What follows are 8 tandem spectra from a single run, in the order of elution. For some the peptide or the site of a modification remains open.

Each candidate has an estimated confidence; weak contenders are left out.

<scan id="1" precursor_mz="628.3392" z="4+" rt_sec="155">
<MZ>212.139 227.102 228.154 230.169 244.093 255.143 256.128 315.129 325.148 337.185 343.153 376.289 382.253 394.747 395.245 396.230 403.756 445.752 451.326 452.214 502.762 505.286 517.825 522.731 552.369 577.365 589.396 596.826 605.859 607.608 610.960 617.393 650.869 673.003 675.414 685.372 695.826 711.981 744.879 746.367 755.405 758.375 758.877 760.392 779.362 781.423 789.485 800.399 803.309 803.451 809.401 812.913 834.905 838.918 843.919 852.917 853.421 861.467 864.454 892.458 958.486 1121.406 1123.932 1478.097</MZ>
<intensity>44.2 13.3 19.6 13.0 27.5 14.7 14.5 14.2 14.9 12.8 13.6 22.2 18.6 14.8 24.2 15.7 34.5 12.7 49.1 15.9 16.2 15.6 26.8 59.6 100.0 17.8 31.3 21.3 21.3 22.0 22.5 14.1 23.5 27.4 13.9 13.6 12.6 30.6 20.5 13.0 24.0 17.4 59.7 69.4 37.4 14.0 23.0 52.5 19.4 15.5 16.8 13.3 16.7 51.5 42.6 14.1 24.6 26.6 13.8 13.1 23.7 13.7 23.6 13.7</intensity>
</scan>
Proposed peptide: none found

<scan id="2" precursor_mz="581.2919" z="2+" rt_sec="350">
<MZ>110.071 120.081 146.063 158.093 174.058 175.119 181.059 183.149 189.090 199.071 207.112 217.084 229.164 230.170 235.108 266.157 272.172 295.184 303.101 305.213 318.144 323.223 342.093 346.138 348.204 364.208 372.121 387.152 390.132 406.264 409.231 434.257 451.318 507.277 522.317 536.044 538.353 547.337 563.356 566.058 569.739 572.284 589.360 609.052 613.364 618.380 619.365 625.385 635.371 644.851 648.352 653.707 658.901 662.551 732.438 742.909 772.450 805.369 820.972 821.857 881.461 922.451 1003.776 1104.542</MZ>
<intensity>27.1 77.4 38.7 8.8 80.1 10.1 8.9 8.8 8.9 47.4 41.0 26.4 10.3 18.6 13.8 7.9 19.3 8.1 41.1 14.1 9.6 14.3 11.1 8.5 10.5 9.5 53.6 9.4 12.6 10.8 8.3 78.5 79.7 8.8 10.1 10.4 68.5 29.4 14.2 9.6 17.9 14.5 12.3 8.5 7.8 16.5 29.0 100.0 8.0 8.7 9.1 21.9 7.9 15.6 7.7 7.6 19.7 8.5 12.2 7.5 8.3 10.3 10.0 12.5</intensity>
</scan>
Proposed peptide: (+42.01)-MESFSSK(+304.21), probable
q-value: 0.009
Peak labels: 120.081 is Imm-F; 146.063 is a1; 174.058 is b1; 207.112 is SF-CO internal; 235.108 is SF internal; 303.101 is b2; 305.213 is whole tag; 372.121 is b3-H2O; 390.132 is b3; 451.318 is y1; 538.353 is y2; 572.284 is precursor-H2O++; 625.385 is y3; 772.450 is y4

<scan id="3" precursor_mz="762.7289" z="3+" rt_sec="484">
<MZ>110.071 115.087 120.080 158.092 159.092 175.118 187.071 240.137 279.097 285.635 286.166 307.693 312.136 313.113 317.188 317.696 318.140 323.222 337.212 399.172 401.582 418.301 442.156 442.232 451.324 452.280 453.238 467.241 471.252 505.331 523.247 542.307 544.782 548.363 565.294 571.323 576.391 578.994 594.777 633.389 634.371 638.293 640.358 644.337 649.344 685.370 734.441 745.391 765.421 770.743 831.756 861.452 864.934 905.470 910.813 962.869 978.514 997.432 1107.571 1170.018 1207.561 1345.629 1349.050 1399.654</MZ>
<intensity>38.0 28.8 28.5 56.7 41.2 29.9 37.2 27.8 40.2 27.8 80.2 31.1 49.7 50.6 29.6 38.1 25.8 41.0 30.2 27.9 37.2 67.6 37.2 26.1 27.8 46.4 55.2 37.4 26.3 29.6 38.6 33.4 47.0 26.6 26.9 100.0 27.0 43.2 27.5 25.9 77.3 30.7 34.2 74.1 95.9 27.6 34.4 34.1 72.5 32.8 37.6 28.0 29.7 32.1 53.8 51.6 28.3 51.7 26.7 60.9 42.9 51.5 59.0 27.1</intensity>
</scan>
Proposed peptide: no confident match

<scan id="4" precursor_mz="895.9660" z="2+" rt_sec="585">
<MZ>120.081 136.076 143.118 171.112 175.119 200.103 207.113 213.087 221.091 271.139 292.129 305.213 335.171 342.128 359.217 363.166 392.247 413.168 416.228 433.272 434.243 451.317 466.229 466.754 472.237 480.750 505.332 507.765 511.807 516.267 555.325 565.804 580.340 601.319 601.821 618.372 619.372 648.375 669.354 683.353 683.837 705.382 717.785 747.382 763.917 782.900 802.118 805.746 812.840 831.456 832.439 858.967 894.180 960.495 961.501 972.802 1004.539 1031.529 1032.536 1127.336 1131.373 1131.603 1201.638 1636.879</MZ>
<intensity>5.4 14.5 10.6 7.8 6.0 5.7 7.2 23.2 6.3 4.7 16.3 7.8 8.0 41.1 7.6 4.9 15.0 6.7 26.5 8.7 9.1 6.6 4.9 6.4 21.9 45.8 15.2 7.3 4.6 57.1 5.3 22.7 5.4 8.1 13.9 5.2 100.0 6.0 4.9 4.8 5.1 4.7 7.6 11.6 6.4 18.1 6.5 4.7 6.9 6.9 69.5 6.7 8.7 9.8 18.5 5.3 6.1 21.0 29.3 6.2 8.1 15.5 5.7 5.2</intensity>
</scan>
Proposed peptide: no peptide assigned

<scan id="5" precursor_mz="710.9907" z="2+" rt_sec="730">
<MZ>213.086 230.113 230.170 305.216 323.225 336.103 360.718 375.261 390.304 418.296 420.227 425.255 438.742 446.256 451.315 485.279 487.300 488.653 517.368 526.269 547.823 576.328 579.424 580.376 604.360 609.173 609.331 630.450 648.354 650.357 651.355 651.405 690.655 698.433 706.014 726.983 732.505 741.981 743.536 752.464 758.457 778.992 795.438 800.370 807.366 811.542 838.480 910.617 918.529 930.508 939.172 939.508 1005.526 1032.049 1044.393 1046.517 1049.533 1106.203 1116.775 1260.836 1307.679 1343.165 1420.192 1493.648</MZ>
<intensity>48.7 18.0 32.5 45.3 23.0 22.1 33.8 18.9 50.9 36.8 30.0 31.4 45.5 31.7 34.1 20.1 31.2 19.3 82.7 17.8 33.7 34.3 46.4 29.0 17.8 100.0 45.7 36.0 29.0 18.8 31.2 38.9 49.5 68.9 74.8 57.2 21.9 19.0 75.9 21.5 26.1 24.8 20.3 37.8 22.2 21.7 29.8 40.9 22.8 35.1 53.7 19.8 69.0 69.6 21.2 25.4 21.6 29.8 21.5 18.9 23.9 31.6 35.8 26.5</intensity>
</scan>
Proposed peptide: (+304.21)-LVLILNK(+304.21), outside chance or (+304.21)-LVILLNK(+304.21), outside chance
These differ only by I and L, which have the same mass.
Peak labels under the best match: 305.216 is whole tag; 390.304 is a1; 418.296 is b1; 451.315 is y1; 517.368 is b2; 630.450 is b3; 743.536 is b4

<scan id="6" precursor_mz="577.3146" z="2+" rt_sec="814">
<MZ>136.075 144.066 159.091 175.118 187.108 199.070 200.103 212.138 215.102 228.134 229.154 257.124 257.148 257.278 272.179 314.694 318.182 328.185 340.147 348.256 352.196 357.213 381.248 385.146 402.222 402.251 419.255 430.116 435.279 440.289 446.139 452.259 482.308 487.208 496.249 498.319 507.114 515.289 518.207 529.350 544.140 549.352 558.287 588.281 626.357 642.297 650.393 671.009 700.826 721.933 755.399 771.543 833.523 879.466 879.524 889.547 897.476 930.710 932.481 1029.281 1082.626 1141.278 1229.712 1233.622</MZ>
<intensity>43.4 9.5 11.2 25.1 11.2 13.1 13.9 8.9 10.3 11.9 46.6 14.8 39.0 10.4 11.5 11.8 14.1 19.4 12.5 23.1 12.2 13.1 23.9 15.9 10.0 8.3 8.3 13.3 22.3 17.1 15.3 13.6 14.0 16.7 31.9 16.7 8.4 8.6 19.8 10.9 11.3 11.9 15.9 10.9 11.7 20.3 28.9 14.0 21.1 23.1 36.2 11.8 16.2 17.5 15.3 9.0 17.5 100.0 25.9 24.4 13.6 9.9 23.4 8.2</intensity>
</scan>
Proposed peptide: no peptide assigned

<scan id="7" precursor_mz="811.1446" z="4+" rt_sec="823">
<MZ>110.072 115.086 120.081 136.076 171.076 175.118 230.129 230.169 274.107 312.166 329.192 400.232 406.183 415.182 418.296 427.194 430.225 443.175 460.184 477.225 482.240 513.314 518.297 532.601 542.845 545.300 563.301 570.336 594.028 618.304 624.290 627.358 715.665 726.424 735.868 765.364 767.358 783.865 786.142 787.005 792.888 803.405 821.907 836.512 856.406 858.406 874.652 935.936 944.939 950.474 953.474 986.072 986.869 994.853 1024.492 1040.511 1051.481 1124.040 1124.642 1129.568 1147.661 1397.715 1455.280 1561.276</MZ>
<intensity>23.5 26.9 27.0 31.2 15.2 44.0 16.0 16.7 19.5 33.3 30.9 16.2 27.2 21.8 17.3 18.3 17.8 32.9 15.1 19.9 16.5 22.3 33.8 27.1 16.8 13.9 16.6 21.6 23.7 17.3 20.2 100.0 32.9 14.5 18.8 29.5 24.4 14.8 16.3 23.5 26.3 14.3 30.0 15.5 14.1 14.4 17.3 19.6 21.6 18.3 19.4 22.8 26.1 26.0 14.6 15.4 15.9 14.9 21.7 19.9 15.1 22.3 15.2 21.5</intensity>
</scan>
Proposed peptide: none found

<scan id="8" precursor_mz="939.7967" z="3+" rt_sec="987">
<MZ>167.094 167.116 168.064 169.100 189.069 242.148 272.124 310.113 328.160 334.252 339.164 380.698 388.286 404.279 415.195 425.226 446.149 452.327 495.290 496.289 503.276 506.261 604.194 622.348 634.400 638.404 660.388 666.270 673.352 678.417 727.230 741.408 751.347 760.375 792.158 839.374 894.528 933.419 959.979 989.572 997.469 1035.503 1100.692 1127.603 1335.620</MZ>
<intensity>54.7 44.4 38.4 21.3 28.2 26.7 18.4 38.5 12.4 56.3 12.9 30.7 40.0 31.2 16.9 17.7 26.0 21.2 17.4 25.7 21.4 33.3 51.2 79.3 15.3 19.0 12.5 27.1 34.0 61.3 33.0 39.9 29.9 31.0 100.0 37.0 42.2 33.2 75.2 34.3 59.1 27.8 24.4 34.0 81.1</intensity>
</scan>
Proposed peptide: no peptide assigned

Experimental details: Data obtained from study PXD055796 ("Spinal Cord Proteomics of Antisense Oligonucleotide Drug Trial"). The sample analysed here came from Homo sapiens. Sample conditions: run type: fraction series; material: spinal cord tissue; extract: high-pH reversed-phase peptide fraction; fraction: 58. The digest was prepared with trypsin. The measurements used Orbitrap Astral as the mass spectrometer and HCD for fragmentation.